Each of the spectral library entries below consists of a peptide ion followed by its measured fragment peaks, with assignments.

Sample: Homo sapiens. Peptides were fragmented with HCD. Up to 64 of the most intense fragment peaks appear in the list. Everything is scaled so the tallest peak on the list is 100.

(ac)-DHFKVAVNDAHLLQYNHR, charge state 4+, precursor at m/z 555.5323
(101.071, 9) imm. Q
(102.055, 7)
(103.022, 4)
(110.072, 21) imm. H
(120.081, 20) imm. F
(121.065, 3)
(129.054, 8)
(129.103, 32)
(130.086, 8)
(133.043, 3)
(134.993, 8)
(136.076, 25) imm. Y
(143.106, 3)
(143.118, 69)
(147.065, 4)
(147.113, 11)
(160.043, 8)
(165.076, 8)
(169.097, 3)
(171.113, 37)
(175.120, 23) y1
(176.020, 7)
(178.053, 31)
(185.165, 8)
(187.144, 9)
(197.077, 3)
(197.128, 4)
(199.181, 8)
(201.123, 3)
(210.026, 25)
(212.021, 4)
(213.160, 6)
(222.758, 7)
(257.051, 9)
(270.979, 36)
(271.115, 54)
(271.976, 27)
(272.009, 10)
(288.203, 3)
(288.989, 48)
(289.988, 24)
(302.681, 12)
(307.115, 100)
(361.182, 4)
(426.216, 8) y3
(438.172, 3) int(NDAH)
(489.274, 4)
(540.788, 10) y8(2+)
(551.252, 4)
(576.304, 7) y9(2+)
(589.283, 11) y4
(596.325, 3)
(633.818, 8) y10(2+)
(634.321, 10) y10(2+) iso1
(682.332, 8) b17(3+)
(690.840, 42) y11(2+)
(695.388, 4)
(696.324, 3)
(717.351, 13)
(724.915, 12)
(740.370, 9) b6
(830.424, 11) y6
(943.514, 14) y7
(995.507, 3)
Confidence: very high, 99%

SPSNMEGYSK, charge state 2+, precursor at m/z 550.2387
(129.102, 25) y1-H2O
(130.086, 7) y1-NH3
(136.075, 9) imm. Y
(138.055, 4)
(147.112, 23) y1
(149.045, 15)
(157.097, 100) a2
(163.064, 4)
(165.449, 4)
(167.055, 6)
(171.909, 5)
(174.841, 5)
(185.091, 72) b2
(200.204, 5)
(202.082, 13) int(SN)
(213.993, 5)
(216.133, 9) y2-H2O
(221.084, 75)
(225.043, 37)
(234.144, 42) y2
(239.094, 95)
(252.091, 6)
(254.112, 9) b3-H2O
(272.122, 8) b3
(295.103, 29)
(299.061, 31)
(299.134, 12) int(PSN)
(313.022, 8)
(318.112, 9) int(MEG)
(330.950, 39)
(342.902, 7)
(346.928, 28)
(362.113, 6)
(369.122, 27)
(379.194, 7) y3-H2O
(427.012, 7)
(430.930, 11)
(449.192, 7) y8-H2O(2+)
(454.228, 79) y4
(490.955, 14)
(498.206, 8) y9-NH3(2+)
(506.725, 40) y9(2+)
(541.229, 8) parent-H2O(2+)
(565.259, 8) y5-H2O
(583.270, 42) y5
(714.314, 46) y6
(715.307, 9)
(828.357, 38) y7
(897.385, 10)
(915.383, 96) y8
Confidence: very high, 99%

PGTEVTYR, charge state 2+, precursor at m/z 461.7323
(127.086, 8) a2
(129.102, 2)
(136.075, 2) imm. Y
(147.112, 2)
(149.044, 2)
(155.081, 20) b2
(159.076, 1) int(GT)
(167.055, 4)
(175.118, 8) y1
(189.085, 1)
(210.123, 1)
(213.086, 2) int(TE-H2O)
(225.042, 2)
(231.096, 2) int(TE)
(238.117, 2) b3-H2O
(244.091, 3)
(256.127, 9) b3
(270.107, 1)
(289.185, 2)
(298.919, 1)
(321.153, 4) y2-NH3
(338.182, 4) y2
(341.014, 5)
(342.996, 1)
(357.176, 2) a4
(359.026, 52)
(367.160, 4) b4-H2O
(375.692, 4) y6-H2O(2+)
(376.896, 3)
(385.168, 6) b4
(404.201, 7) y7-H2O(2+)
(422.200, 2) y3-NH3
(429.086, 25)
(439.227, 16) y3
(443.721, 3)
(445.116, 3)
(452.727, 36) parent-H2O(2+)
(456.244, 1)
(538.295, 31) y4
(546.783, 2)
(564.537, 2)
(564.790, 2)
(649.326, 4) y5-H2O
(667.337, 27) y5
(768.384, 37) y6
(781.376, 3)
(807.394, 15) y7-H2O
(808.388, 6)
(825.404, 100) y7
Confidence: very high, 99%